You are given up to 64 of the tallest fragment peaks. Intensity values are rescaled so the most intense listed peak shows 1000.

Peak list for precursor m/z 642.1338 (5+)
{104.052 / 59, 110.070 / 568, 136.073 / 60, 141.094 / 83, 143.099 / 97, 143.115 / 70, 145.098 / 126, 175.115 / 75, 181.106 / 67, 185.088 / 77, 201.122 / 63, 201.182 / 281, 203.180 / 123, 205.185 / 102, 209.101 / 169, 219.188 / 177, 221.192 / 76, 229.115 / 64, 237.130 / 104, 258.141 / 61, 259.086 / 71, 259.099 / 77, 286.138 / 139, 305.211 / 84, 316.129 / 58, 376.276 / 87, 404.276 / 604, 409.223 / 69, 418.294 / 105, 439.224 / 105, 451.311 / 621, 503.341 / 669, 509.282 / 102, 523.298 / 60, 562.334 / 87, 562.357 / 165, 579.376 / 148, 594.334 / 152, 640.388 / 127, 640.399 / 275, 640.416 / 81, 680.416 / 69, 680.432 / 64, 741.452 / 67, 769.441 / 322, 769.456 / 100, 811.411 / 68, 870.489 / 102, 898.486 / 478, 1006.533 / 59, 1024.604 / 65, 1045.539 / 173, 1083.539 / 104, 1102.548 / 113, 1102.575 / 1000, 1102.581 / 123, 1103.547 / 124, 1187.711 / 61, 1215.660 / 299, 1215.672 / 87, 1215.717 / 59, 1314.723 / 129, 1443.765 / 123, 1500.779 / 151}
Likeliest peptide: [iTRAQ8plex]-VVHEEFGIVEGLMTTVHATTATQK[iTRAQ8plex]
Reliability: 0.99
Elemental formula: C128[13C]14H232N36[15N]2O43S | Precursor error: -29.3 ppm | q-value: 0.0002 | Neutral mass: 3205.633 Da | Order not fixed by the main ion series: L12-H17, A18-A21
Explained peaks:
{104.052 / 59 [Imm-M], 110.070 / 568 [Imm-H], 136.073 / 60 [none], 141.094 / 83 [none], 143.099 / 97 [none], 143.115 / 70 [none], 145.098 / 126 [none], 175.115 / 75 [none], 181.106 / 67 [HA-CO internal], 185.088 / 77 [none], 201.122 / 63 [TV internal], 201.182 / 281 [none], 203.180 / 123 [none], 205.185 / 102 [none], 209.101 / 169 [HA internal], 219.188 / 177 [none], 221.192 / 76 [none], 229.115 / 64 [VE internal], 237.130 / 104 [VH internal], 258.141 / 61 [none], 259.086 / 71 [EE internal], 259.099 / 77 [none], 286.138 / 139 [VEG internal], 305.211 / 84 [whole tag], 316.129 / 58 [none], 376.276 / 87 [a1], 404.276 / 604 [b1], 409.223 / 69 [TVHA internal], 418.294 / 105 [none], 439.224 / 105 [TTVH internal], 451.311 / 621 [y1], 503.341 / 669 [b2], 509.282 / 102 [none], 523.298 / 60 [b6^2+], 562.334 / 87 [none], 562.357 / 165 [y2-NH3], 579.376 / 148 [y2], 594.334 / 152 [none], 640.388 / 127 [none], 640.399 / 275 [none], 640.416 / 81 [b3], 680.416 / 69 [none], 680.432 / 64 [y3], 741.452 / 67 [a4], 769.441 / 322 [none], 769.456 / 100 [b4], 811.411 / 68 [none], 870.489 / 102 [a5], 898.486 / 478 [b5], 1006.533 / 59 [none], 1024.604 / 65 [y7], 1045.539 / 173 [b6], 1083.539 / 104 [none], 1102.548 / 113 [none], 1102.575 / 1000 [none], 1102.581 / 123 [b7], 1103.547 / 124 [none], 1187.711 / 61 [none], 1215.660 / 299 [none], 1215.672 / 87 [b8], 1215.717 / 59 [none], 1314.723 / 129 [b9], 1443.765 / 123 [b10], 1500.779 / 151 [b11]}

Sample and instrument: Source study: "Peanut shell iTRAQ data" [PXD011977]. The material is from Arachis hypogaea. Recorded for this sample: run type: fraction series; material: shell; extract: high-pH reversed-phase peptide fraction; itraq channels: mixed treatment conditions. Protease: trypsin. Source instrument: TripleTOF 5600.